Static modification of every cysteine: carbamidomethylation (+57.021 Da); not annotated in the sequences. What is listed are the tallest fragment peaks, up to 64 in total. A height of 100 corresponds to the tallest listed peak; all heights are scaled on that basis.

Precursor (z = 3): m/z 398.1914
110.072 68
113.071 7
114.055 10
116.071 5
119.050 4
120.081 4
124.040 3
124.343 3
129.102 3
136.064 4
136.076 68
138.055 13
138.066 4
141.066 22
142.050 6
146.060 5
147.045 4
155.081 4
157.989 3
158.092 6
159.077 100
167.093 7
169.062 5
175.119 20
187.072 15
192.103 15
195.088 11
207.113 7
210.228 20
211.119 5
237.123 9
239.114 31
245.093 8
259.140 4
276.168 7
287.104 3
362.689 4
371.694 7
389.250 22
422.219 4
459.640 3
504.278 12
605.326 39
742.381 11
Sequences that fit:
  DAYTHTDLTR, probability 0.99
Modifications: none; Elemental formula: C50H77N15O19; Theoretical neutral mass: 1191.5520 Da; Precursor mass error: +0.3 ppm; Protein match: Ribulose bisphosphate carboxylase large chain, plasmid (cbbL2, P42721); Location: 353-362; Precursor neutral mass: 1191.552 Da; Order not fixed by the main ion series: D1-A2
Peak identities: 175.119 (y1+); 276.168 (y2+); 389.250 (y3+); 504.278 (y4+); 605.326 (y5+); 742.381 (y6+); 371.694 (y6++); 422.219 (y7++); 187.072 (b2+); 158.092 (y1-NH3+); 259.140 (y2-NH3+); 362.689 (y6-H2O++); 169.062 (b2-H2O+); 159.077 (a2+); 211.119 (int. TH-CO); 239.114 (int. TH); 110.072 (imm(H)); 136.076 (imm(Y))

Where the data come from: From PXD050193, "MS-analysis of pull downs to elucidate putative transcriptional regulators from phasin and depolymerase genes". The sample derives from Cupriavidus necator H16. Promoter pull-down assays with crude protein extracts of a Ralstonia eutropha (Cupriavidus necator) H16-derived PHA copolymer-producing strain were used to find putative transcriptional regulators of the phasin gene phaP1 and the depolymerase genes phaZ3 and phaZ5. Extracts came from the growth phase (24 h, basal PHA) and the PHA-accumulation phase (72 h) on canola oil. The sample: strain: Re2058/pCB113 (derived from H16); material: promoter pull-down eluate from crude protein extract; medium: mineral salts medium with canola oil and urea; treatment: promoter DNA pull-down. The peptides result from digestion with trypsin. Instrument used: Q Exactive HF. Multiply charged fragments may be listed at their singly charged m/z, since the data were charge-deconvoluted.